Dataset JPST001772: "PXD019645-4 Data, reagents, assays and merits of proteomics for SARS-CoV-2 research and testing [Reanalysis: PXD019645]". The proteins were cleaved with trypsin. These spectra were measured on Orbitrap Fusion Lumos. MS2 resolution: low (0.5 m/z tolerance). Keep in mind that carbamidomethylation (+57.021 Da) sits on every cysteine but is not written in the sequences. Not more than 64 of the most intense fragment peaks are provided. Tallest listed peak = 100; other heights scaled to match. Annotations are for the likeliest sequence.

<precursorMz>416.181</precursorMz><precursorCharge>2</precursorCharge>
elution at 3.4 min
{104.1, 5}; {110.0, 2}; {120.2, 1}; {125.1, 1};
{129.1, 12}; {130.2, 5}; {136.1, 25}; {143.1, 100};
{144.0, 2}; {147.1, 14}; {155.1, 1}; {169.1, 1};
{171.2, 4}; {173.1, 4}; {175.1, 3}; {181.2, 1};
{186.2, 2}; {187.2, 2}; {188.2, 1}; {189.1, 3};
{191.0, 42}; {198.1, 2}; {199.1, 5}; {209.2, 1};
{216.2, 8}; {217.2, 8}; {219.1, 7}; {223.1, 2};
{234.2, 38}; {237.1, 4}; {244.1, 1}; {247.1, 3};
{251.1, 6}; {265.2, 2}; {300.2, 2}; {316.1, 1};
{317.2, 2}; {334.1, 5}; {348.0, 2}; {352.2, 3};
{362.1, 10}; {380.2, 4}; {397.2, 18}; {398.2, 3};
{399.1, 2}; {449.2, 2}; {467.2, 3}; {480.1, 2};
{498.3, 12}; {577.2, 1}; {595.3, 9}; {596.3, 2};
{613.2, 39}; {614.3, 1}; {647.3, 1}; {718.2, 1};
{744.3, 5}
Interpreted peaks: 147.1 y1, 234.2 y2, 397.2 y3, 498.3 y4, 613.2 y5, 744.3 y6, 219.1 b2, 334.1 b3, 129.1 y1-H2O, 216.2 y2-H2O, 380.2 y3-NH3, 595.3 y5-H2O, 191.0 a2, 104.1 Imm-M, 136.1 Imm-Y, 398.2 y3 M+1, 614.3 y5 M+1
Sequences that fit:
1. SMDTYSK (0.99)
Modifications: none | Elemental formula: C34H54N8O14S | Calculated monoisotopic mass: 830.3480 Da | Matched intensity: 55% | Bond coverage: 6 of 6 | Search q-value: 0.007 | Observed mass: 830.347 Da | Residues the ladder does not order: none